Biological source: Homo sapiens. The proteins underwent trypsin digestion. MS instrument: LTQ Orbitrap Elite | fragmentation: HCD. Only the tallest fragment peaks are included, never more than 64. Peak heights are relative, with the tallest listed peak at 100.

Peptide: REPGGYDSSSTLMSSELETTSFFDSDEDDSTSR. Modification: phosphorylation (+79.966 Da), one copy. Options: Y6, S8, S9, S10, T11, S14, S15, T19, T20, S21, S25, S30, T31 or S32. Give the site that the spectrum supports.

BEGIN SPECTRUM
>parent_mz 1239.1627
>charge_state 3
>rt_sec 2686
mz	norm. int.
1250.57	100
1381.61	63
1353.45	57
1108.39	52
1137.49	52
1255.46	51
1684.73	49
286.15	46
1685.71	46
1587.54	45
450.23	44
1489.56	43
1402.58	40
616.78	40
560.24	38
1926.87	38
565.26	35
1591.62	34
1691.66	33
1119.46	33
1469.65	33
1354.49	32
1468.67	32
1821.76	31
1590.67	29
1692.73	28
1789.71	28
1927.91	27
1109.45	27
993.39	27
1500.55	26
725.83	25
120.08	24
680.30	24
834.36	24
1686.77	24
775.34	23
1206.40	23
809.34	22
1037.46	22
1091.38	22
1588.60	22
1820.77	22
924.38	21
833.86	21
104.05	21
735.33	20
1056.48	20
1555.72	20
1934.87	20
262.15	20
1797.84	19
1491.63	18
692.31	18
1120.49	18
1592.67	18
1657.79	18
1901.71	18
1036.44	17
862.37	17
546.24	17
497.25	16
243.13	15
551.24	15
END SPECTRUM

On the basis of y10 at 1206.40 and y11 at 1353.45, the site that fits is S25, not S21. Judged by y10 at 1206.40, y11 at 1353.45 and y13 at 1587.54, the fit is to S25 and not to T20. With the modification on S25 there is a fit to y4 at 450.23, y5 at 565.26 and y6 at 680.30; with it on S30 there is not. The modification sits at S25, so the peptide is REPGGYDSSSTLMSSELETTSFFDS[+79.9663]DEDDSTSR.

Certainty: 99%
Ion assignments: 262.15 y2 | 450.23 y4 | 565.26 y5 | 680.30 y6 | 809.34 y7 | 1206.40 y10 | 1353.45 y11 | 1587.54 y13 | 286.15 b2 | 497.25 b5 | 775.34 b7 | 862.37 b8 | 1036.44 b10 | 1137.49 b11 | 1250.57 b12 | 1381.61 b13 | 1684.73 b16 | 1926.87 b18 | 993.39 y9-98 | 1108.39 y10-98 | 1255.46 y11-98 | 1489.56 y13-98 | 1691.66 y15-98 | 1119.46 b11-18 | 560.24 b11-18^2 | 616.78 b12-18^2 | 725.83 b14-18^2 | 833.86 b16-18^2 | 243.13 internal EL | 104.05 imm. M | 120.08 imm. F | 834.36 b16-18^2 13C